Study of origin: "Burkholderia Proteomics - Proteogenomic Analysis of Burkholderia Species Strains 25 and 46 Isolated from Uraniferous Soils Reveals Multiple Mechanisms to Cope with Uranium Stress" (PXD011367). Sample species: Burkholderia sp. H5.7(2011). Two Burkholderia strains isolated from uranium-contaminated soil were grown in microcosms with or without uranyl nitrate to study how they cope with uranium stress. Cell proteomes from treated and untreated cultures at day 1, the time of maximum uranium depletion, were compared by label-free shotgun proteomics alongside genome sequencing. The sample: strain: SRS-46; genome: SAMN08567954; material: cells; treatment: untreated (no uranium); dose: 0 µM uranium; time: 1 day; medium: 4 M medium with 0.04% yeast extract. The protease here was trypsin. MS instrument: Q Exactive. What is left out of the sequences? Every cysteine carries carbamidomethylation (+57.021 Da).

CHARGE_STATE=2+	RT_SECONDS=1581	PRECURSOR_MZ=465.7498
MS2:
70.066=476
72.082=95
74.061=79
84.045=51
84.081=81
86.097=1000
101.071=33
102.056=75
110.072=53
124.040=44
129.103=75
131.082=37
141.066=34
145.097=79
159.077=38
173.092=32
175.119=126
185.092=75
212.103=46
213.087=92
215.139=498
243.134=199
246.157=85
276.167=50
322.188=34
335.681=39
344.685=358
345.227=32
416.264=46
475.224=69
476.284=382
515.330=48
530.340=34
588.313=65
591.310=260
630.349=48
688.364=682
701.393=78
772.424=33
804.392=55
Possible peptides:
- IEPDSLTR (99%)
Calculated mass: 929.4818 Da
Mass error: +3.5 ppm
Intensity explained: 78%
Bond coverage: 5 of 7
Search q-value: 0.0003
Measured neutral mass: 929.485 Da
Peak annotations: 175.119 (y1); 276.167 (y2); 476.284 (y4); 591.310 (y5); 688.364 (y6); 344.685 (y6(2+)); 243.134 (b2); 335.681 (y6-H2O(2+)); 215.139 (a2); 185.092 (int PD-CO); 213.087 (int PD); 70.066 (immonium P); 74.061 (immonium T); 84.045 (immonium E-H2O); 86.097 (immonium L/I); 102.056 (immonium E)